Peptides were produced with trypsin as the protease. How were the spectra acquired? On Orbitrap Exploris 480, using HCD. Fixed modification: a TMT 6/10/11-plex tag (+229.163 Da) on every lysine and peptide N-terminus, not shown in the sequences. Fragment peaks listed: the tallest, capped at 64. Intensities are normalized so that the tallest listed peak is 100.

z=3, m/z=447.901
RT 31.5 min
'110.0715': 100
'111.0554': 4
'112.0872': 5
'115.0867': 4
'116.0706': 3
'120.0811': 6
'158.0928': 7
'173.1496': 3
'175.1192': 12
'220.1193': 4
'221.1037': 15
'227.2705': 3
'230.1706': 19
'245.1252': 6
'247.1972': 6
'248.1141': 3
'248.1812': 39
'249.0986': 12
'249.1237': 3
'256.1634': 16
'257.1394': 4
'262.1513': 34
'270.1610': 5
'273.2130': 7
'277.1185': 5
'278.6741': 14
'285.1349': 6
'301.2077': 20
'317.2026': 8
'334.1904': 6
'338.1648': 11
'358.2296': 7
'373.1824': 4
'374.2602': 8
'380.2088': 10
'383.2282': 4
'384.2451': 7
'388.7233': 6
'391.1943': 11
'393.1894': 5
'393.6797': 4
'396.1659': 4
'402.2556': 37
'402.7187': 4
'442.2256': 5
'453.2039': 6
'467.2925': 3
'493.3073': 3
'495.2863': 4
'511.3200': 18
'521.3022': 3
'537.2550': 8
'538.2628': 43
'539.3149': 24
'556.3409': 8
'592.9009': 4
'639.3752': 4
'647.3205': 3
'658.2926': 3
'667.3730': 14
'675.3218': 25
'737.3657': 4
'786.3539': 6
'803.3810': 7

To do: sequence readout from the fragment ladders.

The precursor is at m/z 447.901, its charge is 3+, and its neutral mass is 1340.681 Da.

Beginning at water plus a proton (19.018), read the y ions from the C-terminus:
y1 175.1192: +156.1014 = R
y2 262.1513: +87.0321 = S
y3 391.1943: +129.0430 = E
y4 538.2628: +147.0685 = F
y5 675.3218: +137.0590 = H
y6 803.3810: +128.0592 = Q
What is left from the last y ion to MH+: 538.31 = a gap (residues unknown)

b series, read from the N-terminus, starting from a proton (1.007):
b1 301.2077: +300.2004 = A with the terminal +229.16
b2 402.2556: +101.0479 = T
b3 539.3149: +137.0593 = H
b4 667.3730: +128.0581 = Q

The spectrum matches ATHQHFESR, whose calculated mass is 1340.679 Da.

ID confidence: almost certain, 99%
Peaks accounted for: 110.0715 (H immonium), 538.2628 (y4), 402.2556 (b2), 262.1513 (y2), 675.3218 (y5), 539.3149 (b3), 301.2077 (b1), 230.1706 (intact tag), 511.3200 (a3), 667.3730 (b4), 175.1192 (y1), 391.1943 (y3), 338.1648 (y5++), 374.2602 (a2), 273.2130 (a1), 384.2451 (b2-H2O), 158.0928 (y1-NH3), 803.3810 (y6), 245.1252 (y2-NH3), 786.3539 (y6-NH3), 285.1349 (int HF), 120.0811 (F immonium), 334.1904 (b4++), 393.1894 (y6-H2O++), 442.2256 (p-NH3+++), 277.1185 (int FE), 270.1610 (b3++), 112.0872 (R-NH3 immonium), 257.1394 (int HF-CO), 373.1824 (y3-H2O), 393.6797 (y6-NH3++), 639.3752 (a4), 402.7187 (b5++), 521.3022 (b3-H2O), 658.2926 (y5-NH3), 249.1237 (int FE-CO)